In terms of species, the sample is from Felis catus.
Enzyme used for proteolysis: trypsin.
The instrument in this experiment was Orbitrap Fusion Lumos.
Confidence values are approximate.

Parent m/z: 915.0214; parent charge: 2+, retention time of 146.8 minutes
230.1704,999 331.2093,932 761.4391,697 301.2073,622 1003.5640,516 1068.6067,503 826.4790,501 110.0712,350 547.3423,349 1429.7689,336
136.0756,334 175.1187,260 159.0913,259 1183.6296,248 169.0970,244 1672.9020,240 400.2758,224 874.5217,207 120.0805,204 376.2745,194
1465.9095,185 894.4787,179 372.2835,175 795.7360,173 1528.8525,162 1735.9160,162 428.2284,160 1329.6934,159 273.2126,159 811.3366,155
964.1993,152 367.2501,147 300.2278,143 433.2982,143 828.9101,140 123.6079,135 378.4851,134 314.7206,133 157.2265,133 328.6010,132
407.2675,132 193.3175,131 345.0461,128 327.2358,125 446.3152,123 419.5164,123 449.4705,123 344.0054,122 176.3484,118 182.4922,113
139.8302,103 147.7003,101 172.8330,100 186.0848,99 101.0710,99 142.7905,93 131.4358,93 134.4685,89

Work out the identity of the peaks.
y1 +R = 175.1187, y3 +GV = 331.2093, y8 = 826.4790, y10 +LE = 1068.6067, y11 +D = 1183.6296, y13 +FV = 1429.7689, y14 +V = 1528.8525, b1 +[TMT6plex]-A = 301.2073, b2 +V = 400.2758, b3 +F = 547.3423, b5 +VD = 761.4391, b6 +L = 874.5217, b7 +E = 1003.5640, y4-H2O = 428.2284, a1 = 273.2126, a2 = 372.2835, internal PA = 169.0970, imm F = 120.0805, tag ion = 230.1704

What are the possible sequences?
[TMT6plex]-AVFVDLEPAVIDGVR (99%)